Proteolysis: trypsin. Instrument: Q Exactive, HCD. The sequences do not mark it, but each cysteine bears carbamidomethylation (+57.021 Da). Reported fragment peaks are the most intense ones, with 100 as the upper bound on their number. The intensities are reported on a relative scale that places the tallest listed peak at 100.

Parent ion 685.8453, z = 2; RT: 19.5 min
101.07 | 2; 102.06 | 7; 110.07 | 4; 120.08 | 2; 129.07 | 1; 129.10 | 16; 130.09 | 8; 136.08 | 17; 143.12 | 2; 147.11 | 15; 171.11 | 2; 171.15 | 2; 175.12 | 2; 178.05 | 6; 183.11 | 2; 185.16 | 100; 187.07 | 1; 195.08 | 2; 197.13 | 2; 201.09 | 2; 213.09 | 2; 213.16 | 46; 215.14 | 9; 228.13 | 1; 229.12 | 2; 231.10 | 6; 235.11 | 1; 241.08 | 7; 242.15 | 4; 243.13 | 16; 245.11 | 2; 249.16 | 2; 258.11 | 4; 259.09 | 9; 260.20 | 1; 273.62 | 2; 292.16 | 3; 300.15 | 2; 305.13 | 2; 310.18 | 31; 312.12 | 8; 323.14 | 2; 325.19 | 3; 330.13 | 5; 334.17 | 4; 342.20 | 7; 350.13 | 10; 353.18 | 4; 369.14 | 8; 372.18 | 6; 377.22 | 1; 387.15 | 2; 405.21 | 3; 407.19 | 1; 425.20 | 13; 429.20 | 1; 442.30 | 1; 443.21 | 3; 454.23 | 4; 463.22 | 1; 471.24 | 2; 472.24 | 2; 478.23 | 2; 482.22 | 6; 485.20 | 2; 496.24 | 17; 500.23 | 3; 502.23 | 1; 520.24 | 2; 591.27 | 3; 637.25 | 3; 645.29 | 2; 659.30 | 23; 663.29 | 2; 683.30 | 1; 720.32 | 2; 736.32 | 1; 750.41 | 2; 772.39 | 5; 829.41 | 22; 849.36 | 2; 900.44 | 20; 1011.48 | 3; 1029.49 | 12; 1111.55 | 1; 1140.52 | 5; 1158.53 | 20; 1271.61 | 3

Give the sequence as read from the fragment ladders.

The precursor's neutral mass is 1369.676 Da, given m/z 685.8453 and charge 2+.

Reading from the C-terminal end, the y series starts at water plus a proton (19.018):
y1 147.11: +128.09 = K
y2 310.18: +163.07 = Y
y3 425.20: +115.02 = D
y4 496.24: +71.04 = A
y5 659.30: +163.06 = Y
y6 772.39: +113.09 = L/I
y7 829.41: +57.02 = G
y8 900.44: +71.03 = A
y9 1029.49: +129.05 = E
y10 1158.53: +129.04 = E
y11 1271.61: +113.08 = L/I
The gap from the last y ion to the whole peptide (MH+) is 99.07, which corresponds to V

b ladder (N-terminus first), start = proton (1.007):
b2 213.16: +212.15 = a gap that fits L/I + V (order open)
b3 342.20: +129.04 = E
b4 471.24: +129.04 = E

The matching peptide is VLEEAGLYADYK; 1369.677 Da is its calculated mass. Telling L from I takes more than these masses.

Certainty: firm
Labelled peaks:
147.11	y1
310.18	y2
425.20	y3
496.24	y4
659.30	y5
772.39	y6
829.41	y7
900.44	y8
1029.49	y9
1158.53	y10
1271.61	y11
213.16	b2
342.20	b3
471.24	b4
129.10	y1-H2O
130.09	y1-NH3
292.16	y2-H2O
407.19	y3-H2O
478.23	y4-H2O
1011.48	y9-H2O
1140.52	y10-H2O
185.16	a2
101.07	AG-CO internal
129.07	AG internal
143.12	GL-CO internal
171.11	GL internal
187.07	AD internal
201.09	EA internal
215.14	LE-CO internal
231.10	EE-CO internal
235.11	YA internal
241.08	EE-H2O internal
242.15	AGL internal
243.13	LE internal
258.11	EAG internal
259.09	EE internal
312.12	EEA-H2O internal
330.13	EEA internal
334.17	GLY internal
350.13	YAD internal
372.18	LEE internal
387.15	EEAG internal
405.21	AGLY internal
443.21	LEEA internal
463.22	LYAD internal
102.06	immonium E
136.08	immonium Y